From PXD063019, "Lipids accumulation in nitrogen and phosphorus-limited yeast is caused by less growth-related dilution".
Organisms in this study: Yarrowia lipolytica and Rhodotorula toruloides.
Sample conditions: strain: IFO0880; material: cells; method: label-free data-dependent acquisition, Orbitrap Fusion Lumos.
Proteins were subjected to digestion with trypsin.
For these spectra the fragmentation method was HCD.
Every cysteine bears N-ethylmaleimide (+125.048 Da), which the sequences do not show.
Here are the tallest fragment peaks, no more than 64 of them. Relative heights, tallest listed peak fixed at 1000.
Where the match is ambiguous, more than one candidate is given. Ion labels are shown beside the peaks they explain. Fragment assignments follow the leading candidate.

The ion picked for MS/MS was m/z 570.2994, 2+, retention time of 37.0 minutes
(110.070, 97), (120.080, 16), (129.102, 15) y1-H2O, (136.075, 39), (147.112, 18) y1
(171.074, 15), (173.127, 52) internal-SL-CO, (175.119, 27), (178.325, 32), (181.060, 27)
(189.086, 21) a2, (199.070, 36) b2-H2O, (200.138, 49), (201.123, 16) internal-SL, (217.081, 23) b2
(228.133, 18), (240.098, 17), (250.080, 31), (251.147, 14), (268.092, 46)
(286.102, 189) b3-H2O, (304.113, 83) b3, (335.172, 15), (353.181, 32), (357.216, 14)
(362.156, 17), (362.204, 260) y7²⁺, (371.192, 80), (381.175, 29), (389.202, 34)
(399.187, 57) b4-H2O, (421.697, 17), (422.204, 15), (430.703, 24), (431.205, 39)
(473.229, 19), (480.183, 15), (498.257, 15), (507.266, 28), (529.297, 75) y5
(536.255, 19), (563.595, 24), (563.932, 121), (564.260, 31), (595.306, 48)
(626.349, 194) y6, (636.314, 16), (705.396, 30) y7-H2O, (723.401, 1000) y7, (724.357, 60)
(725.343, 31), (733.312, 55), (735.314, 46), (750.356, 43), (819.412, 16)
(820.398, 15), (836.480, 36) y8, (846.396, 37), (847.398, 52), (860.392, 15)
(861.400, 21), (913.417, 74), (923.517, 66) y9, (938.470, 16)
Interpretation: ESSLPPPVGEK 99%
PTMs: none
Monoisotopic mass: 1138.5870 Da
Share of listed intensity explained: 58%
Cleavages seen: 6 of 10
Observed mass: 1138.584 Da